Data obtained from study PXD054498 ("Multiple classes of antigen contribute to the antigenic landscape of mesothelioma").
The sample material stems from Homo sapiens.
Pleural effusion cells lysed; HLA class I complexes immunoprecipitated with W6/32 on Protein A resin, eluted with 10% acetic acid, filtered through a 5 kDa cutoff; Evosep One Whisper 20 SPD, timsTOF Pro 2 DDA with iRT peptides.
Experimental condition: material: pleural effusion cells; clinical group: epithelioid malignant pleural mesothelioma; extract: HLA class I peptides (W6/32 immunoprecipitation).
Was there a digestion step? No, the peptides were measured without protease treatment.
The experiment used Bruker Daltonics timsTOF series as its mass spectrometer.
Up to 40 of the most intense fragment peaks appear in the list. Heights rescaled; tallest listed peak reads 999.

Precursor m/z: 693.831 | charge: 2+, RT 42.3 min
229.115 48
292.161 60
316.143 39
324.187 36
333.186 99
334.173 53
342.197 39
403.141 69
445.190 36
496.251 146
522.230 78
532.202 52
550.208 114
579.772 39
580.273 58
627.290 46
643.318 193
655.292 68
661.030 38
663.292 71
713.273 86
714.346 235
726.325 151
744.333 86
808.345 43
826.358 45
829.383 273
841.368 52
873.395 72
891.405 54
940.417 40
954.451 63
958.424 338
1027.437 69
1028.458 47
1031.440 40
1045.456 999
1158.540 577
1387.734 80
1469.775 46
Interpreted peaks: 333.186 = y2 +KW; 496.251 = y3 +Y; 643.318 = y4 +F; 714.346 = y5 +A; 829.383 = y6 +D; 958.424 = y7 +E; 1045.456 = y8 +S; 1158.540 = y9 +I; 579.772 = y9++; 229.115 = b2 +EV; 342.197 = b3 +I; 744.333 = b7; 891.405 = b8 +F; 940.417 = y7-H2O; 1027.437 = y8-H2O; 324.187 = b3-H2O; 655.292 = b6-H2O; 726.325 = b7-H2O; 873.395 = b8-H2O; 292.161 = internal YK; 403.141 = internal SEDA; 445.190 = internal ISED
Top candidate: EVISEDAFYKW (confidence 99%)
Modifications: none
Formula: C66H91N13O20
Monoisotopic mass: 1385.6503 Da
Explained intensity: 78%
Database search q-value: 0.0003
From protein: Eukaryotic translation initiation factor 4 gamma 3 (EIF4G3, O43432)
Protein positions: 1539-1549
Organism: Homo sapiens
Observed mass: 1385.647 Da
Residues the ladder does not order: E1-V2, K10-W11